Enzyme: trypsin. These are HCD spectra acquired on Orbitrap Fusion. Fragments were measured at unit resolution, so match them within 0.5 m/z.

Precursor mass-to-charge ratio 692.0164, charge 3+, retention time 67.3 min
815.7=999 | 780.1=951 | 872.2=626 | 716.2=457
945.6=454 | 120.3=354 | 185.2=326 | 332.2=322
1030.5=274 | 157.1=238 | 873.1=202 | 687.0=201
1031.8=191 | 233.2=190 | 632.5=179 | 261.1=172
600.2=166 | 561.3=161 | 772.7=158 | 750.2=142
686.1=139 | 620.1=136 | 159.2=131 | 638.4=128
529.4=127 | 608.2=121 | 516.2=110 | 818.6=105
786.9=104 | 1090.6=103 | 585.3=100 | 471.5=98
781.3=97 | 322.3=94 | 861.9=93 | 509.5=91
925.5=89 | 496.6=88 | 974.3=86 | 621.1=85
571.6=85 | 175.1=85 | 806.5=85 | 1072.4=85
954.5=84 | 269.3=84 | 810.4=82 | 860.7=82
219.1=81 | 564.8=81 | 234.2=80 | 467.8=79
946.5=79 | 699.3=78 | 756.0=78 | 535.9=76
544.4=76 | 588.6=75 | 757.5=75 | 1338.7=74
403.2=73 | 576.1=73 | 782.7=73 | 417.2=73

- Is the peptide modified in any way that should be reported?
  Nope.

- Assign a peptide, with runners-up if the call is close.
  ALFLAGERADPDSVAWAER (0.99)

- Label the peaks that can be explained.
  [(120.3, "F immonium"), (157.1, "y1-H2O or a2"), (159.2, "W immonium"), (175.1, "y1"), (185.2, "b2"), (332.2, "b3"), (417.2, "a4"), (516.2, "y9 2+ or b5"), (561.3, "y4"), (571.6, "b11 2+"), (686.1, "prec-H2O 3+"), (687.0, "y12 2+"), (757.5, "b15 2+"), (780.1, "y14 2+"), (806.5, "y15-H2O 2+"), (815.7, "y15 2+"), (818.6, "y7"), (872.2, "y16 2+"), (945.6, "y17 2+"), (1030.5, "y9")]

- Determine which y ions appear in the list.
  y1, y4, y7, y9, y12, y14, y15, y16 and y17.

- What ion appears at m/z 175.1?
  Ion: y1. m/z: 175.1. Corresponds to the last residue (R), charge 1+.

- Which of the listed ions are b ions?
  b2, b3, b11 and b15.